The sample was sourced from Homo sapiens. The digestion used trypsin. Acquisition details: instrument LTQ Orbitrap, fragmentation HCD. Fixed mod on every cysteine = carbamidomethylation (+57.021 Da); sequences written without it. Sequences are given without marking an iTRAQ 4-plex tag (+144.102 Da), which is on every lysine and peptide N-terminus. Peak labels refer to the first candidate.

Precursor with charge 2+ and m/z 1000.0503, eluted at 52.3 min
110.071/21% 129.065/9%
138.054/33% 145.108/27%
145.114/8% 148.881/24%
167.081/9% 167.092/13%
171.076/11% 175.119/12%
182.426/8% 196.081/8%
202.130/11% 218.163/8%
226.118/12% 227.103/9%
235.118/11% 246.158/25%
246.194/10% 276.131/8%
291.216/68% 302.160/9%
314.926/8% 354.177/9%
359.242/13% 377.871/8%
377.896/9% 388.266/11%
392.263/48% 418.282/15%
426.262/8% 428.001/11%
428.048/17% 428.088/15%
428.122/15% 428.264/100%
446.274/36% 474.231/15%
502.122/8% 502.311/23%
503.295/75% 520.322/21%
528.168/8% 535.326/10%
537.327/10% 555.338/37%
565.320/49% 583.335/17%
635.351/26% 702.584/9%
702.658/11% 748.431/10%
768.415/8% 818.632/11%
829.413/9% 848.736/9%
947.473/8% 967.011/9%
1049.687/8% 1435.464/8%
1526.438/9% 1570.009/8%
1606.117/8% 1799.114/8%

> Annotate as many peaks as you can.
Imm-H at 110.07, intact tag at 145.11, a1 at 218.16, PQ internal at 226.12, HP internal at 235.12, b1 at 246.16, y1 at 291.22, PQQ internal at 354.18, b2 at 359.24, y2 at 392.26, a3 at 418.28, b3-18 at 428.26, b3 at 446.27, y3-18 at 502.31, y3-17 at 503.30, y3 at 520.32, a4 at 555.34, b4-18 at 565.32, b4 at 583.34, y4 at 635.35, y5 at 748.43, y12-18^2 at 768.42

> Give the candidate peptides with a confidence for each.
TLSHPQQMALLDQTK (confidence 99%)

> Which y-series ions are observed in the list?
y1, y2, y3, y4 and y5.

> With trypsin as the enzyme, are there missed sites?
None were missed.

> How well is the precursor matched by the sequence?
Using the theoretical m/z of 1000.0479, one obtains an error of +2.4 ppm.